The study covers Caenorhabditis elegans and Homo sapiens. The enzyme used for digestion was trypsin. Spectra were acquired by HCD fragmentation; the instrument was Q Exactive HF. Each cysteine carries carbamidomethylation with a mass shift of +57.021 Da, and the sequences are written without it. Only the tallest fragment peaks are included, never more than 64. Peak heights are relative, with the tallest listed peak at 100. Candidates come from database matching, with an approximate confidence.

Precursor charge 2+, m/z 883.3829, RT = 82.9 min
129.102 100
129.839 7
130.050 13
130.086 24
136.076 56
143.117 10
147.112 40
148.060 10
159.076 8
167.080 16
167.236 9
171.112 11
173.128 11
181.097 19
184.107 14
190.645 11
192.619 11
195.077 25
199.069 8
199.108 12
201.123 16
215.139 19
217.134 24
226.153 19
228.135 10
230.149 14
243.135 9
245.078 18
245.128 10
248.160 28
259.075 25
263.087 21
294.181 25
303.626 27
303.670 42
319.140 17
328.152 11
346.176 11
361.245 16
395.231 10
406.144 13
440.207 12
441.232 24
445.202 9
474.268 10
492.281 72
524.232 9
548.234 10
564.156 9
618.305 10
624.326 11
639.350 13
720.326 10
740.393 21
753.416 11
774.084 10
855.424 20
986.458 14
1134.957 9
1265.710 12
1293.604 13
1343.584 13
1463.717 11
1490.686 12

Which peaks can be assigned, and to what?
y_1-H2O (129.102), y_1-NH3 (130.086), y_1 (147.112), b_2-NH3 (259.075), y_2 (294.181), internal FGN (319.140), internal TFP (346.176), y_3 (395.231), b_3-NH3 (406.144), y_4-H2O (474.268), y_4 (492.281), y_5 (639.350), y_6 (740.393), y_7 (855.424), y_8 (986.458), y_12 (1343.584), y_13 (1490.686)

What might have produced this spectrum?
QM[Oxidation]FGNADMN[Deamidated]TFPTFK
Probability: 0.98